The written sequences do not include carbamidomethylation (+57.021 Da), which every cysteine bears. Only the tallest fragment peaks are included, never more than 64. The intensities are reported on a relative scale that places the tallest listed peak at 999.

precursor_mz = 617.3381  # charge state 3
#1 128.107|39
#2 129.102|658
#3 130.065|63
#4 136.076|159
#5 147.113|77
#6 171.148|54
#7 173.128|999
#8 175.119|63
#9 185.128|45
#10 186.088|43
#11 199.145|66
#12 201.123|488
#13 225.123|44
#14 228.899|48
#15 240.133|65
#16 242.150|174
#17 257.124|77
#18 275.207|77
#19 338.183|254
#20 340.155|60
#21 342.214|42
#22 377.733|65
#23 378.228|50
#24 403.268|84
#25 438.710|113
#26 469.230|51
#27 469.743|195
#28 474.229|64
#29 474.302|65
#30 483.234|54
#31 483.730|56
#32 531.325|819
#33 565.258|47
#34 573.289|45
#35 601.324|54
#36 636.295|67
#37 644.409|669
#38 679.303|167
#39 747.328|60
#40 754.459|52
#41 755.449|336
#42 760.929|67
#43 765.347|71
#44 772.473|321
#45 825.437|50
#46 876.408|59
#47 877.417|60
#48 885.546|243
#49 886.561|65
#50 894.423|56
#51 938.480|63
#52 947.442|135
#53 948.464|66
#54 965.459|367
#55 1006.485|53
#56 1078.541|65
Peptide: TVEKDGYTALQLGAGAKK
Match confidence: 99%
Modifications: none
Monoisotopic mass: 1848.9945 Da
Share of listed intensity explained: 77%
Bonds covered: 12 of 17
Source protein: Large ribosomal subunit protein uL3 (rplC, Q9A8V3)
Position in protein: 45-62
Measured neutral mass: 1848.992 Da
Order not shown by the fragments: T1-V2, K4-D5, G6-T8, G15-A16
Fragment matches: [(129.102, "y1-H2O+"), (136.076, "immonium Y"), (147.113, "y1+"), (173.128, "a2+"), (185.128, "int AL"), (186.088, "int GAG"), (201.123, "b2+"), (242.150, "int LQ"), (257.124, "int GAGA"), (275.207, "y2+"), (378.228, "y8-NH3++"), (403.268, "y4+"), (438.710, "b8-H2O++"), (474.229, "b9-H2O++"), (474.302, "y5+"), (483.234, "b9++"), (531.325, "y6+"), (573.289, "b5+"), (644.409, "y7+"), (755.449, "y8-NH3+"), (760.929, "y15++"), (772.473, "y8+"), (825.437, "y16++"), (876.408, "b8-H2O+"), (877.417, "b8-H2O+ 13C"), (885.546, "y9+"), (894.423, "b8+"), (947.442, "b9-H2O+"), (965.459, "b9+"), (1078.541, "b10+")]

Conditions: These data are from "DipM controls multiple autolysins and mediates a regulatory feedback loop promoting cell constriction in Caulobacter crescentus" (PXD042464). The sample derives from Caulobacter vibrioides. The sample: strain: NA1000 derivative; material: cells; extract: anti-FLAG co-immunoprecipitation after formaldehyde crosslinking. Proteins were subjected to digestion with trypsin. How were the spectra acquired? On Q Exactive Plus, using HCD.